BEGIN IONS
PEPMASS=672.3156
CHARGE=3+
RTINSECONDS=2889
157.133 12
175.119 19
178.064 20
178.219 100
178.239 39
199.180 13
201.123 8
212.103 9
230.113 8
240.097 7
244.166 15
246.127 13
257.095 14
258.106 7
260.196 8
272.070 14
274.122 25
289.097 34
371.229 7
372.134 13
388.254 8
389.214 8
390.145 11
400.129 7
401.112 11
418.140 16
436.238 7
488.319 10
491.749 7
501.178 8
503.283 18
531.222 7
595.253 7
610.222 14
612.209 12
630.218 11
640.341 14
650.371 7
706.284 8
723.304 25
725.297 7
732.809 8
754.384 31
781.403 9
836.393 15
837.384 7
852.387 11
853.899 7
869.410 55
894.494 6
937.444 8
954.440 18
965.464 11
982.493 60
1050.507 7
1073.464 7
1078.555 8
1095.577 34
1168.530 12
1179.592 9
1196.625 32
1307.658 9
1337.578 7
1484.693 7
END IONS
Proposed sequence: LC(+57.02)QEC(+57.02)QTLIDNHDQIK
Certainty: 99%
Calculated monoisotopic mass: 2013.9248 Da; Precursor error: +0.1 ppm; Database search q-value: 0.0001; Stretches of unproven order: L1-C2, Q3-E4, C5-Q6, I15-K16
Ion assignments: y2 (260.20), y3 (388.25), y4 (503.28), y5 (640.34), y6 (754.38), y7 (869.41), y8 (982.49), y8^2+ (491.75), y9 (1095.58), y10 (1196.63), b2 (274.12), b4 (531.22), y3-NH3 (371.23), y7-NH3 (852.39), y8-NH3 (965.46), y9-NH3 (1078.56), y10-NH3 (1179.59), y11-NH3 (1307.66), a2 (246.13), int. C(+57.02)QT-H2O (372.13), int. C(+57.02)QT (390.15), int. C(+57.02)QE-H2O (400.13), int. C(+57.02)QE (418.14)

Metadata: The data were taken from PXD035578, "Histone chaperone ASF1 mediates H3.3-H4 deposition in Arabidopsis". The biological material was derived from Arabidopsis thaliana. Sample details: strain: Col-0; method: IP-MS, 140 min gradient, Orbitrap. The peptides come from proteins digested with trypsin. Fragmentation: HCD.